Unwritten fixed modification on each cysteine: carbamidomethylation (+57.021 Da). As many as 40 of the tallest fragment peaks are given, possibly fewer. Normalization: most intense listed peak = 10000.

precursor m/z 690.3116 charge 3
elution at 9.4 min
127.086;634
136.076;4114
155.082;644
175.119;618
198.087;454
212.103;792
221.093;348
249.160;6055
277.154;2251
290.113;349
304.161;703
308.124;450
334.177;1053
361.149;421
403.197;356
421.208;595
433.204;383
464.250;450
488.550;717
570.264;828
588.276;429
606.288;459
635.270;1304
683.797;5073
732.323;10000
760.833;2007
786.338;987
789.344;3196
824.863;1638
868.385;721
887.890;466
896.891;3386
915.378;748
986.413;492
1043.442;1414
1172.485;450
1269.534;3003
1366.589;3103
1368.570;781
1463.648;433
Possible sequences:
1. LYGSAGGPPPEGAESEHEER (confidence 99%)
Chemical formula: C87H129N25O34
Monoisotopic mass: 2067.9134 Da
Intensity explained: 95%
Backbone bonds with an ion: 17 of 19
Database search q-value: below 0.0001
Measured neutral mass: 2067.913 Da
Marked peaks:
- internal GP-CO, 127.086
- imm(Y), 136.076
- internal GP, 155.082
- y1, 175.119
- internal GGP, 212.103
- internal YG, 221.093
- a2, 249.160
- b2, 277.154
- internal YGS-H2O, 290.113
- y2, 304.161
- internal YGS, 308.124
- b3, 334.177
- b4-H2O, 403.197
- b4, 421.208
- y3, 433.204
- y4, 570.264
- b7-H2O, 588.276
- b7, 606.288
- y11^2, 635.270
- y12^2, 683.797
- y13^2, 732.323
- y14^2, 760.833
- y6, 786.338
- y15^2, 789.344
- y16^2, 824.863
- y17^2, 868.385
- y18-H2O^2, 887.890
- y18^2, 896.891
- y7, 915.378
- y8, 986.413
- y9, 1043.442
- y10, 1172.485
- y11, 1269.534
- y12, 1366.589
- y13, 1463.648

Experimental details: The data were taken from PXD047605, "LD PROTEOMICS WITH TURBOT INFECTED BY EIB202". The material is from Scophthalmus maximus. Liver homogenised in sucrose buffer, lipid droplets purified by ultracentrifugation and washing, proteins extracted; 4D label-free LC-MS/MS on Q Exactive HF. Experimental condition: material: liver lipid droplets; time: 48 hours post-injection; treatment: PBS injection (control). Proteins were proteolysed with trypsin. Run on Q Exactive HF, fragmented with HCD.